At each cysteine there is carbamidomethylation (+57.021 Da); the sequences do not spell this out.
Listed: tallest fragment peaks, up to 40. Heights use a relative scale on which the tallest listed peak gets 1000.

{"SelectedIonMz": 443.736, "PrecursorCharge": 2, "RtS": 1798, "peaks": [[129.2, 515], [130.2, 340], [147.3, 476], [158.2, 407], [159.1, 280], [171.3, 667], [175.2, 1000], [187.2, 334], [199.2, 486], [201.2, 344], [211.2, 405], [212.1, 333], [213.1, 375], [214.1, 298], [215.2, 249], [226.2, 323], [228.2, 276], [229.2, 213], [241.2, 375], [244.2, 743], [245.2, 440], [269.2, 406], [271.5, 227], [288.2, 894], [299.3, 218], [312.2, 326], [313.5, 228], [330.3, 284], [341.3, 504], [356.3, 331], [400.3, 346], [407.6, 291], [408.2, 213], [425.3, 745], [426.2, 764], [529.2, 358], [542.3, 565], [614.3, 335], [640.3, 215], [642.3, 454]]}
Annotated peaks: y(1)-H2O 129.2, y(1) 147.3, b(2) 187.2, b(3)-H2O 226.2, b(3) 244.2, y(8)++ 408.2, y(5) 542.3
Suggested sequence: ADGTPLANK (prob. 99%)
Molecular formula: C37H63N11O14 | Monoisotopic mass: 885.4556 Da | Matched intensity: 19% | Backbone bonds with an ion: 5 of 8 | Organism: Salmonella phage | Residues the ladder does not order: P5-N8

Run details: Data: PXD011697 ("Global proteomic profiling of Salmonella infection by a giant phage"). organism=Salmonella phage SPN3US. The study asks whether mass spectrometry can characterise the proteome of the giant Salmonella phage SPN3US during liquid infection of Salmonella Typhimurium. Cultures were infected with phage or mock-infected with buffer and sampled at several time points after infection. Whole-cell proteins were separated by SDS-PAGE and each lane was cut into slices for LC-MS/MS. The digestion used trypsin. Analysis was carried out on Orbitrap Fusion Lumos. Low-resolution MS/MS; allow 0.5 m/z on fragment masses.